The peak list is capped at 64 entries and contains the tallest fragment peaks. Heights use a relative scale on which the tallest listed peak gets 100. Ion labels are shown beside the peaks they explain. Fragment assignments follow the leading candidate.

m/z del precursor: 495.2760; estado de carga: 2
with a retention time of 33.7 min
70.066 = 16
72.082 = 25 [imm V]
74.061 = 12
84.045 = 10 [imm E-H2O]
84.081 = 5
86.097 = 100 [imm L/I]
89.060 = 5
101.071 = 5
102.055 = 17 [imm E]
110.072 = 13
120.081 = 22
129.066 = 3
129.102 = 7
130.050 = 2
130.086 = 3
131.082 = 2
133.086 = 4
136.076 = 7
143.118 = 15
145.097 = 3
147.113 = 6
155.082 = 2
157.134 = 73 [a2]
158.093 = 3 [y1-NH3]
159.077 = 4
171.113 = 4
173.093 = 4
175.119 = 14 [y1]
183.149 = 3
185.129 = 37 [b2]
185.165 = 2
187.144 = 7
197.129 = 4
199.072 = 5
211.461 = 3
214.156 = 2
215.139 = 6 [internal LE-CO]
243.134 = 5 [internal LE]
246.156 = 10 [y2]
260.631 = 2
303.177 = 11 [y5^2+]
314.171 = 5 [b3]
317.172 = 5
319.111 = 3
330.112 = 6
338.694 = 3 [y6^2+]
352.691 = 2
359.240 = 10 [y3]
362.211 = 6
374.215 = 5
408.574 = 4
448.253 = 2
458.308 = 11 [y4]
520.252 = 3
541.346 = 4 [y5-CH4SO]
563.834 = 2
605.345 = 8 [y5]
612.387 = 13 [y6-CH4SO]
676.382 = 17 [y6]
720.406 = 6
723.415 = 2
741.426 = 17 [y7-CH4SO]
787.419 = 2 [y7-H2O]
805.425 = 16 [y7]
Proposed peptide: ALEAM[Oxidation]VLAR
Confidence: 0.99
PTMs: oxidation on M5; Elemental formula: C42H76N12O13S; Intensity explained: 65%; Cleavages seen: 7 of 8; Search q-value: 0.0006

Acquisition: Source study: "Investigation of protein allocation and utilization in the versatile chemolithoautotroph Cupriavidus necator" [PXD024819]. This sample is of Cupriavidus necator H16 origin. Sample conditions: strain: H16 (DSM 428); genome: GCA_000009285.2; material: whole cells; setting: chemostat steady state; medium: minimal medium, ammonium limitation (fructose carbon source); dilution rate: 0.25 per hour. Cleavage enzyme: trypsin. Note that the data were acquired on Q Exactive HF with HCD fragmentation.